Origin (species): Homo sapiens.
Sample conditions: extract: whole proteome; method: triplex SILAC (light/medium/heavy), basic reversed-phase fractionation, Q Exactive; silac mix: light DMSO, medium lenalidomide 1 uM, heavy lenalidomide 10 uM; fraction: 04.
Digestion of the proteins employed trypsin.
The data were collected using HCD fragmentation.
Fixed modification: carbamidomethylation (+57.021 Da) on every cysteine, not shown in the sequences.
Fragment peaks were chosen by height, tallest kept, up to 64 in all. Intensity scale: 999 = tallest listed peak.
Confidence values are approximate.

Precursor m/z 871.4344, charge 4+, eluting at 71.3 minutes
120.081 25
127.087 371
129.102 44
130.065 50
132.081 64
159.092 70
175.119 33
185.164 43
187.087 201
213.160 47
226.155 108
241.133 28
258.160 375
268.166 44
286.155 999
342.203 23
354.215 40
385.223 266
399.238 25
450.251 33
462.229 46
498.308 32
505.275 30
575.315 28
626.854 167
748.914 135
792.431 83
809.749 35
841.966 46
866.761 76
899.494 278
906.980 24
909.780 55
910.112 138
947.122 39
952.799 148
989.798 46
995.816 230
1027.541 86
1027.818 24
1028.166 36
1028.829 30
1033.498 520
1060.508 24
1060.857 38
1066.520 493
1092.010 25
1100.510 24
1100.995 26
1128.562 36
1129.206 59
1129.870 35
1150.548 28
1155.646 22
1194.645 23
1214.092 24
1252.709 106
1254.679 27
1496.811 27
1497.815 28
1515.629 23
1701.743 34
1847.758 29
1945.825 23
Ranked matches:
* VWVLEEEGDEEREAEVSPFPKQPQVLGTER (confident)
Calculated mass: 3481.7001 Da
Intensity explained: 77%
Protein: Apolipoprotein B receptor (APOBR, Q0VD83)
Neutral mass: 3481.708 Da
Annotated peaks: immonium F = 120.081, immonium W = 159.092, y1+ = 175.119, int VL-CO = 185.164, int VL = 213.160, int PK = 226.155, a2+ = 258.160, b2+ = 286.155, int VLE = 342.203, int PKQ = 354.215, b3+ = 385.223, int WVL = 399.238, y8++ = 450.251, y4+ = 462.229, b4+ = 498.308, y9-H2O++ = 505.275, y5+ = 575.315, y11++ = 626.854, y13++ = 748.914, y14++ = 792.431, y15++ = 841.966, y23+++ = 866.761, y8+ = 899.494, y24+++ = 909.780, y24+++ isotope = 910.112, y25+++ = 952.799, y26+++ = 995.816, y9+ = 1027.541, y27+++ = 1033.498, y28+++ = 1066.520, y29+++ = 1128.562, y10+ = 1155.646, y11+ = 1252.709, y13+ = 1496.811, y13+ isotope = 1497.815